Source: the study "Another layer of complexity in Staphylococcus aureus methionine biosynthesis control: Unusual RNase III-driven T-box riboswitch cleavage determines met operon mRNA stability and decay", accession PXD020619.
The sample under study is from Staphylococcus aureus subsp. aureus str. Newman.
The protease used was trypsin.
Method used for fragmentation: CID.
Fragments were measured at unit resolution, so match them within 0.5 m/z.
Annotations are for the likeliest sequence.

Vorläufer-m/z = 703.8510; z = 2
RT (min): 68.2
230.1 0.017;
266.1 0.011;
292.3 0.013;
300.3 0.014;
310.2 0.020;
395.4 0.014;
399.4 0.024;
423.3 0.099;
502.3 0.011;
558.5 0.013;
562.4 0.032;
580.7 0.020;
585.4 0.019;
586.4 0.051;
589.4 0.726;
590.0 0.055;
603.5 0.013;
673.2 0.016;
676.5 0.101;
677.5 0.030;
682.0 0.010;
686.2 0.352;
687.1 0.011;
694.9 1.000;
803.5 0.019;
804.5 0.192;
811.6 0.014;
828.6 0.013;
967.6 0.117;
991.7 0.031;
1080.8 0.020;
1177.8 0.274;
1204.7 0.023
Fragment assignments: 300.3 = y_2, 399.4 = y_3, 562.4 = y_4, 676.5 = y_5, 804.5 = y_6, 967.6 = y_7, 1177.8 = y_9, 589.4 = y_9^2, 423.3 = b_4-17, 585.4 = b_5-18, 586.4 = b_5-17, 991.7 = b_8-17, 1204.7 = b_10-18, 694.9 = precursor-18^2, 677.5 = y_5 iso1
Possible sequences:
- QTPLYQNYVDR[Label:13C(6)15N(4)] (99%)
Modified residues: a heavy SILAC label on R11 | Error: +0.6 ppm | Bonds covered: 7 of 10 | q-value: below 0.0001 | From protein: Aminomethyltransferase (gcvT, A6QH81) | Neutral mass: 1405.687 Da